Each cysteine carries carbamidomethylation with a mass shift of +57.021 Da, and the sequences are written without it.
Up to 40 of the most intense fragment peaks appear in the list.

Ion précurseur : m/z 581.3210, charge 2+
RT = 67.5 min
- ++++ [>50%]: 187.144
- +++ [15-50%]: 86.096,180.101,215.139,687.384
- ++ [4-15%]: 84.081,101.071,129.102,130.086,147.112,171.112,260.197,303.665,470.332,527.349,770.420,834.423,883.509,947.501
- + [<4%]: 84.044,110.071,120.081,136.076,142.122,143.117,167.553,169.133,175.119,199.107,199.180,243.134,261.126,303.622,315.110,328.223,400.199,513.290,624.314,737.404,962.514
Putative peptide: TILM[Oxidation]CGPLIK
Conf.: 0.99
Mass error: -2.0 ppm
Bond coverage: 7 of 9
Protein: Proline-, glutamic acid- and leucine-rich protein 1 (PELP1, Q8IZL8)
Location: 532-541
Protein's organism: Homo sapiens
Order taken from the database: T1-I2, P7-L8
Peak annotations:
- a2, 187.144
- Imm-L/I, 86.096
- b2, 215.139
- y6, 687.384
- y1, 147.112
- y8-CH4SO, 883.509
- y8, 947.501
- y1-NH3, 130.086
- y7, 834.423
- y7-CH4SO, 770.420
- y1-H2O, 129.102
- y5, 527.349
- Imm-K-NH3, 84.081
- y2, 260.197
- y4, 470.332
- LM[Oxidation] internal, 261.126
- b3, 328.223
- CGP internal, 315.110

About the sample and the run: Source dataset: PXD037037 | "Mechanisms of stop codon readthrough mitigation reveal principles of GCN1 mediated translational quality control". The study covers Caenorhabditis elegans and Homo sapiens. Digestion protease: trypsin. Data were collected with HCD fragmentation on Q Exactive HF.